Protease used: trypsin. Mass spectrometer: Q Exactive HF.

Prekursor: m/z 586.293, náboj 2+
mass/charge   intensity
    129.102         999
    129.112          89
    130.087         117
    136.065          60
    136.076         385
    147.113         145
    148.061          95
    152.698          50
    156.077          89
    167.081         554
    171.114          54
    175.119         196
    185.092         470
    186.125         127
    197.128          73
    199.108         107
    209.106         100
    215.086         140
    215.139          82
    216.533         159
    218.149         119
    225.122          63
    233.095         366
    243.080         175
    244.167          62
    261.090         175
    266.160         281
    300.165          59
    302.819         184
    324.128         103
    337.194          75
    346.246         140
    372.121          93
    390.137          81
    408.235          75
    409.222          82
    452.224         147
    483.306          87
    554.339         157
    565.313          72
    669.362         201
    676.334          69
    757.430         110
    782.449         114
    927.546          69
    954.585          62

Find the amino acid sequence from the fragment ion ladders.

Converting the precursor at m/z 586.293 (2+) to neutral mass gives 1170.571 Da.

Here is the y series, read from the C-terminus and starting from water plus a proton (19.018):
y1 147.113: +128.095 = K
y2 218.149: +71.036 = A
y3 346.246: +128.097 = K
y4 483.306: +137.060 = H
y5 554.339: +71.033 = A
y6 669.362: +115.023 = D
y7 782.449: +113.087 = L/I
Step from the final y ion to the whole peptide (MH+): 389.13 = residues not identified by this step

Take a proton (1.007) as the start and read the b series from the N-terminus:
b2 261.090: +260.083 = tentatively E + M, order unknown
b3 390.137: +129.047 = E

Reading, N- to C-terminus: (260.083 Da)ELDAHKAK (unresolved stretches are given as masses). Read L as L or I.

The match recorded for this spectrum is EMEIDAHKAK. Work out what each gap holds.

EM weighs 260.083, for the gap of 260.083.
Its calculated mass is 1170.570 Da, and the precursor gives 1170.571.

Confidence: almost certain
Interpreted peaks: 129.102 -> y1-H2O+, 130.087 -> y1-NH3+, 147.113 -> y1+, 218.149 -> y2+, 233.095 -> a2+, 243.080 -> b2-H2O+, 261.090 -> b2+, 324.128 -> internal-DAH, 346.246 -> y3+, 372.121 -> b3-H2O+, 390.137 -> b3+, 408.235 -> internal-AHKA, 452.224 -> internal-DAHK, 483.306 -> y4+, 554.339 -> y5+, 669.362 -> y6+, 782.449 -> y7+